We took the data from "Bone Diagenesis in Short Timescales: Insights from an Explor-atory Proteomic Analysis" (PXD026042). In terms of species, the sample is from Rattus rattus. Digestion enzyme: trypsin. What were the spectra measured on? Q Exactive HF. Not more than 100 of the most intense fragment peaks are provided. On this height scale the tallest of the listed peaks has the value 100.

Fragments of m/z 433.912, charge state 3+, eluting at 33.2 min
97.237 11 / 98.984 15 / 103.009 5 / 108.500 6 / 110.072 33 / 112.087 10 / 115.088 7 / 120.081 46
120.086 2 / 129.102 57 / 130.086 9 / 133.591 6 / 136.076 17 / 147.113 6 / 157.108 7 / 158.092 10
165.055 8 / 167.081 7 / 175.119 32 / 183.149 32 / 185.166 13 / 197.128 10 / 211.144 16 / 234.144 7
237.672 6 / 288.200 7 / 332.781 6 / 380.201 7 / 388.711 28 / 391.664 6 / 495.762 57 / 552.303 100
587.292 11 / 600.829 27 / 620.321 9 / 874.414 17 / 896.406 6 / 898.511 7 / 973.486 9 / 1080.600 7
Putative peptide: VPLVDRATC[Carbamidomethyl]LR
Assignment confidence: firm, 99%
Other possibilities: none in contention
Modifications: carbamidomethylation on C9 | Calculated mass: 1298.7129 Da | Matched intensity: 55% | Bonds covered: 7 of 10 | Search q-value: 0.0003
Assignments: y1 (175.119), y2 (288.200), y5 (620.321), y6++ (388.711), y8++ (495.762), y9++ (552.303), y10++ (600.829), b2 (197.128), y1-H2O (157.108), y1-NH3 (158.092), y6-NH3++ (380.201), y7-NH3 (874.414), y8-NH3 (973.486), int PL-CO (183.149), int PL (211.144), imm(R-NH3) (112.087)